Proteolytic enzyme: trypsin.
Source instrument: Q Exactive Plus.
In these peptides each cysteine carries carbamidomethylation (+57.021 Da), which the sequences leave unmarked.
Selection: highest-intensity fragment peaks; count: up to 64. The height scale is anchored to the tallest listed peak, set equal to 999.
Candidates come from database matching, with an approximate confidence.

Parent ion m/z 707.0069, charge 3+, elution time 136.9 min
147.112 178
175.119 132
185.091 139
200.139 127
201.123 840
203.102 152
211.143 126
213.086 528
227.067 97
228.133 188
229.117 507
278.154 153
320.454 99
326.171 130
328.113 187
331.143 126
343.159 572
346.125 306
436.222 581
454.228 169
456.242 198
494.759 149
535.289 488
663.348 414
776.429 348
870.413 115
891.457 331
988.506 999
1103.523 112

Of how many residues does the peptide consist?
Its length is 19 residues.

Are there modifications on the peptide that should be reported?
No reportable modification.

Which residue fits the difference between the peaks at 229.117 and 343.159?
They sit 114.042 apart, and that matches asparagine (N) (residue mass 114.043).

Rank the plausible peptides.
1) DLNLCGLTEDPDLQVSAMK [0.99]

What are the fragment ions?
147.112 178 y1
175.119 132 ?
185.091 139 DP-CO internal
200.139 127 LN-CO internal
201.123 840 a2
203.102 152 ?
211.143 126 ?
213.086 528 DP internal
227.067 97 ?
228.133 188 LN internal
229.117 507 b2
278.154 153 y2
320.454 99 ?
326.171 130 PDL internal
328.113 187 DPD internal
331.143 126 LCG internal
343.159 572 b3
346.125 306 TED internal
436.222 581 y4
454.228 169 PDLQ internal
456.242 198 b4
494.759 149 y9^2
535.289 488 y5
663.348 414 y6
776.429 348 y7
870.413 115 ?
891.457 331 y8
988.506 999 y9
1103.523 112 ?

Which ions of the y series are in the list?
y1, y2, y4, y5, y6, y7, y8 and y9.

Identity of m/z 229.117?
That peak, m/z 229.117, is b2: the first 2 residues (DL), charge 1+.

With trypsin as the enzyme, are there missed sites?
None were missed.